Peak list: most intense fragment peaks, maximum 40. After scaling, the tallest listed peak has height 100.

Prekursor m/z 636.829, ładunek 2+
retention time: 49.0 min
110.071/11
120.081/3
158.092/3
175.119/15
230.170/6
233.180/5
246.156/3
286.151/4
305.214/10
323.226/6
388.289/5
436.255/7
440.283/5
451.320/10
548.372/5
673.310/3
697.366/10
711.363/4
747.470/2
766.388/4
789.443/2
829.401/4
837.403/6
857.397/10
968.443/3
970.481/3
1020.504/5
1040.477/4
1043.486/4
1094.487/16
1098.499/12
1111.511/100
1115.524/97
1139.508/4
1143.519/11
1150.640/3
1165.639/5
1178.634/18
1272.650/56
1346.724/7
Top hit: [TMTpro]-MFNC[Carbamidomethyl]IQR (80%)
Interpreted peaks: [(120.081, "imm(F)"), (158.092, "y1-NH3+"), (175.119, "y1+"), (286.151, "y2-NH3+"), (305.214, "whole tag"), (436.255, "b1+"), (673.310, "y5-NH3+"), (697.366, "b3+"), (829.401, "a4+"), (837.403, "y6+"), (857.397, "b4+"), (970.481, "b5+"), (1272.650, "prec+")]

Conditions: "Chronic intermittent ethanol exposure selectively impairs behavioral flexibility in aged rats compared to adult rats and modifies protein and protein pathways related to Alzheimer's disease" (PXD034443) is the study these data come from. In terms of species, the sample is from Rattus norvegicus. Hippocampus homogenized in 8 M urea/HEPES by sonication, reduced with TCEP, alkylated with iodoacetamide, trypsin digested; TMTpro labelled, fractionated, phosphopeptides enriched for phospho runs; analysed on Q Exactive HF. Sample conditions: material: hippocampus; time: aged (70 weeks old at start); tmt mix: ethanol gavage and water gavage rats; fraction: 13. The proteins were cleaved with trypsin. Recorded on Q Exactive HF.